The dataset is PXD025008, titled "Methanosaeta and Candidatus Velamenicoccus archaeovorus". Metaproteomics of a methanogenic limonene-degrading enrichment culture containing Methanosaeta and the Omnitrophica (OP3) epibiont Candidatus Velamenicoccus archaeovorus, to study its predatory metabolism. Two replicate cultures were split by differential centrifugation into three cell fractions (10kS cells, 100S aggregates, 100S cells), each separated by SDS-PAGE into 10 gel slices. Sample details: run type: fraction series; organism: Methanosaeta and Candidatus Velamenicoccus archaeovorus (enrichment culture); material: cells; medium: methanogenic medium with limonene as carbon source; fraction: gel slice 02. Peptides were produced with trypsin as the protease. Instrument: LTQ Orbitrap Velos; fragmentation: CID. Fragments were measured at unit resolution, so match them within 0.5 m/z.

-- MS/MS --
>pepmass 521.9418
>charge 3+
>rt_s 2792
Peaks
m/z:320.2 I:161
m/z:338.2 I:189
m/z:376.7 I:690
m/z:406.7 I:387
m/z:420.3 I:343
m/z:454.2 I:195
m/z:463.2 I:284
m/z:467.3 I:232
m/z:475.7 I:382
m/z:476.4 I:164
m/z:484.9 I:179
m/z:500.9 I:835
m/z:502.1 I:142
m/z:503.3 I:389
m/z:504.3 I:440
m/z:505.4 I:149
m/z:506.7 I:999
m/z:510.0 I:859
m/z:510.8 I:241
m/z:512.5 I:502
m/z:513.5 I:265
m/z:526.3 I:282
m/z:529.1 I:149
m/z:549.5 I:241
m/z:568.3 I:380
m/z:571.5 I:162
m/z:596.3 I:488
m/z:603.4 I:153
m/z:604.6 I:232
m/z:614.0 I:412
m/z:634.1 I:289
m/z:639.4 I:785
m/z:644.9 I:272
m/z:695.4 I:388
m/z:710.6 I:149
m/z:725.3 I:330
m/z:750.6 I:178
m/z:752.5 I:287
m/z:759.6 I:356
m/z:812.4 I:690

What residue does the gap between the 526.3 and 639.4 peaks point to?
A residue mass of 113.1, that of leucine or isoleucine (L/I), matches the observed gap of 113.1.

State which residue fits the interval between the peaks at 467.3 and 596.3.
The step is 129.0; glutamate (E) has residue mass 129.0 and matches it.

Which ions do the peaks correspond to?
[(338.2, "y2 +YR"), (467.3, "y3 +E"), (596.3, "y4 +E"), (725.3, "y5 +E"), (812.4, "y6 +S"), (406.7, "y6++"), (463.2, "y7++ +L"), (526.3, "b6"), (639.4, "b7 +L"), (752.5, "b8 +L"), (376.7, "b8++"), (420.3, "b9++ +S"), (484.9, "b10++ +E"), (549.5, "b11++ +E"), (614.0, "b12++ +E"), (695.4, "b13++ +Y"), (454.2, "y7-H2O++"), (320.2, "b7++ or y2-H2O")]

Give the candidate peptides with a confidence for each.
1. RGGALALLSEEEYR	0.99

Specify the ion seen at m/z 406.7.
The peak at m/z 406.7 is assigned to y6++, which represents the last 6 residues (SEEEYR), charge 2+.